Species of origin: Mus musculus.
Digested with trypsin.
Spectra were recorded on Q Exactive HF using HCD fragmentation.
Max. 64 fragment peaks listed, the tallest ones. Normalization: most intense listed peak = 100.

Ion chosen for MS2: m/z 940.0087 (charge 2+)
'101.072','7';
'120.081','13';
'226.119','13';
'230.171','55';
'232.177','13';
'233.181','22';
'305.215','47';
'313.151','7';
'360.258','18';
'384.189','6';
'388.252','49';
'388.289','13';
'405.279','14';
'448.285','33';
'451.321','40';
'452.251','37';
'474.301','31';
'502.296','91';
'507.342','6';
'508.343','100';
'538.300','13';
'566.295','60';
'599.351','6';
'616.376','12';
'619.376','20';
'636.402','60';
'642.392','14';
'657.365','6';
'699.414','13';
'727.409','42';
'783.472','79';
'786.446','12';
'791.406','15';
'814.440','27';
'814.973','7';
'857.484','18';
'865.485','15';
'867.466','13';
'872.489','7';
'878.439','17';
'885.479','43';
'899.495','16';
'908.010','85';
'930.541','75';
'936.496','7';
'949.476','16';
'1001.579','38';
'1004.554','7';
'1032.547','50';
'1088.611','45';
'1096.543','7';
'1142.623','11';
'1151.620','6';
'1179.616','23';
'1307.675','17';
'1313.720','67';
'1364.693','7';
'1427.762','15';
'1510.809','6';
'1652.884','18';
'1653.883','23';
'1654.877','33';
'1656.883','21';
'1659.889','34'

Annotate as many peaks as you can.
101.072: imm Q; 120.081: imm F; 226.119: internal-PQ; 305.215: tag ion; 313.151: internal-PQS; 384.189: internal-PQSA; 451.321: y1; 452.251: b1; 502.296: b2-CH4SO; 508.343: y2; 538.300: a2; 566.295: b2; 599.351: b3-CH4SO; 619.376: y3-NH3; 636.402: y3; 657.365: y9²⁺; 727.409: b4-CH4SO; 783.472: y4; 791.406: b4; 814.440: b5-CH4SO; 878.439: b5; 885.479: b6-CH4SO; 908.010: precursor-CH4SO²⁺; 930.541: y5; 949.476: b6; 1001.579: y6; 1032.547: b7-CH4SO; 1088.611: y7; 1096.543: b7; 1179.616: b8-CH4SO; 1307.675: b9-CH4SO; 1313.720: y9; 1364.693: b10-CH4SO; 1427.762: y10

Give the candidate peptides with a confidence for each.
{"(tmtpro)-M(ox)NPQSAFFQGK(tmtpro)": "confident"}

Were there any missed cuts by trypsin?
Count: 0.

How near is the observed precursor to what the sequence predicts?
The calculated m/z equals 940.0050; accordingly, the error equals +3.9 ppm.

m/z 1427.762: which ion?
Peak at m/z 1427.762, assigned y10: the last 10 residues (NPQSAFFQGK), charge 1+.